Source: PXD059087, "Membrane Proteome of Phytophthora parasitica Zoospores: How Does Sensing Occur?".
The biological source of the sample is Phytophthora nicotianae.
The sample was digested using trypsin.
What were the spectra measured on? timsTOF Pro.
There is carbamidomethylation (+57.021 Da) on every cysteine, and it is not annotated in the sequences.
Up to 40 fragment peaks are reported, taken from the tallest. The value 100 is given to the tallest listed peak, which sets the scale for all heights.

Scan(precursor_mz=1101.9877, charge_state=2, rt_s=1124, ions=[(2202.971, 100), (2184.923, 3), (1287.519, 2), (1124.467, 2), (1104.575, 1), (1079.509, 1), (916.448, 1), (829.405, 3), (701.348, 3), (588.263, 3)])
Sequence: SADGSAVIQSYN[Deamidated]DATCGTAGTR
Chance of being right: 45%
Matched peaks: [(2202.971, "p"), (701.348, "b8"), (829.405, "b9"), (588.263, "b7"), (1124.467, "y11"), (1287.519, "y12"), (916.448, "b10"), (1079.509, "b11")]